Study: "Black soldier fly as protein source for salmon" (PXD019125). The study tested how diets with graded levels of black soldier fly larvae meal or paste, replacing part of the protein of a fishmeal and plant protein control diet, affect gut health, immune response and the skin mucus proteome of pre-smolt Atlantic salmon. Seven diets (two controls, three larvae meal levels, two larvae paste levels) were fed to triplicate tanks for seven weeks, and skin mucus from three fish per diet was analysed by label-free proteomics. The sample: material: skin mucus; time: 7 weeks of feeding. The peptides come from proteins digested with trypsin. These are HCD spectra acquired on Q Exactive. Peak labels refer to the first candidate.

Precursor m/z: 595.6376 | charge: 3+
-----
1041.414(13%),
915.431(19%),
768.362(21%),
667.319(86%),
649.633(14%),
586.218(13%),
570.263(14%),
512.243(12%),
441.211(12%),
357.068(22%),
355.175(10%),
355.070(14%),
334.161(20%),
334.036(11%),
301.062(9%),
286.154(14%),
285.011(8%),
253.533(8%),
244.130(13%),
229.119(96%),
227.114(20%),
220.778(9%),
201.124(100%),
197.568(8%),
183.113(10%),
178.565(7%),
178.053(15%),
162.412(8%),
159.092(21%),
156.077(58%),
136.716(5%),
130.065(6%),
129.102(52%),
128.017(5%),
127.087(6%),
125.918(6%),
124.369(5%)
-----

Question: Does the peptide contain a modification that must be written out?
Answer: Nope.

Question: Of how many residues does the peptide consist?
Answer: Number of residues: 15.

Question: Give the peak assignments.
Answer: 156.077 -> y1 +H | 227.114 -> y2 +A | 355.175 -> y3 +Q | 570.263 -> y5 +SQ | 667.319 -> y6 +P | 334.161 -> y6++ | 768.362 -> y7 +T | 915.431 -> y8 +F | 229.119 -> b2 +VE | 201.124 -> a2 | 244.130 -> internal-DK | 286.154 -> internal-VW | 441.211 -> internal-PSQQ | 512.243 -> internal-PSQQA | 159.092 -> imm. W

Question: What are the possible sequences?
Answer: VEVWDKLFTPSQQAH
Confidence in the match: 0.99
Other candidates: n/a

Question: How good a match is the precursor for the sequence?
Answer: A theoretical m/z of 595.6371 puts the error at +0.9 ppm.

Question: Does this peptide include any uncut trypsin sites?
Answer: The enzyme failed to cut after K6, giving a count of 1.

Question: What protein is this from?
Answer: Cytolysin RTX-A-like (LOC106607311, A0A1S3S5L1), residues 169 to 183; number of other genes with the same peptide: 1.